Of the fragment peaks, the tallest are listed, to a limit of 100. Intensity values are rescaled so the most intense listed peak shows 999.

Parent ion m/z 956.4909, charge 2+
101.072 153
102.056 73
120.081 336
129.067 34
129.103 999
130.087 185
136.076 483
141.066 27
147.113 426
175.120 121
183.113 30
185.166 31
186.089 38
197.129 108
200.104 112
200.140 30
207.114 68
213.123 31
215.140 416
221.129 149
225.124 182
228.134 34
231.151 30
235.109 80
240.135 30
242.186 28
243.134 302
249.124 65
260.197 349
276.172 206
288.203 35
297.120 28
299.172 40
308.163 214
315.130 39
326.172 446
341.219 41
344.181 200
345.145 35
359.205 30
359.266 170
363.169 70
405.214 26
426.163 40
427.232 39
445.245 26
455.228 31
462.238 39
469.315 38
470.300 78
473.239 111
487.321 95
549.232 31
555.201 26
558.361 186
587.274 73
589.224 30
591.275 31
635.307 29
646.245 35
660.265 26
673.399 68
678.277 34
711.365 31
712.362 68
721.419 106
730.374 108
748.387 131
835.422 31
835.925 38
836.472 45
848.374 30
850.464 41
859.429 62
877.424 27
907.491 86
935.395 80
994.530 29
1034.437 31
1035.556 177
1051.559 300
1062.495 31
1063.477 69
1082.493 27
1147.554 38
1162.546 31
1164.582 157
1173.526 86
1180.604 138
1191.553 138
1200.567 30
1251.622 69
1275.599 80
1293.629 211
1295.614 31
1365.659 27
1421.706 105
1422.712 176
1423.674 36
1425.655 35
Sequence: ELTFKEEGQEYAQVIK (0.99)
PTMs: none
Precursor error: +2.5 ppm
Explained intensity: 77%
Backbone bonds with an ion: 13 of 15
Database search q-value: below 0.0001
Taxon: Neurospora crassa
Labelled peaks: Q immonium (101.072), a1 (102.056), F immonium (120.081), y1-H2O (129.103), y1-NH3 (130.087), Y immonium (136.076), y1 (147.113), int(GQ) (186.089), int(AQ) (200.104), int(QV-CO) (200.140), int(YA-CO) (207.114), a2 (215.140), int(TF-CO) (221.129), b2-H2O (225.124), int(QV) (228.134), int(YA) (235.109), y2-H2O (242.186), b2 (243.134), int(TF) (249.124), y2 (260.197), int(FK) (276.172), int(EGQ-H2O) (297.120), int(AQV) (299.172), int(EGQ) (315.130), b3-H2O (326.172), int(QVI) (341.219), b3 (344.181), y3 (359.266), int(FKE) (405.214), y4-H2O (469.315), y4-NH3 (470.300), b4-H2O (473.239), y4 (487.321), y5 (558.361), b10-H2O 2+ (587.274), y12 2+ (711.365), y6 (721.419), b6-H2O (730.374), b6 (748.387), y14 2+ (835.422), y14 2+ isotope (835.925), y7 (850.464), b7-H2O (859.429), b7 (877.424), y9 (1035.556), b9 (1062.495), y10-NH3 (1147.554), y10 (1164.582), b10-H2O (1173.526), b10 (1191.553), y11-H2O (1275.599), y11 (1293.629), y12 (1421.706), y12 isotope (1422.712), b12 (1425.655)

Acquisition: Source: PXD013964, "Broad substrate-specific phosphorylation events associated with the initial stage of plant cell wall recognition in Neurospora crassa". Organism: Neurospora crassa. Experimental condition: strain: FGSC 2489; genotype: wild type; medium: Vogel's salts, pre-grown on 2% sucrose; treatment: D-xylose; dose: 2 mM; time: 2 minute. The peptides result from digestion with trypsin. Run on Q Exactive.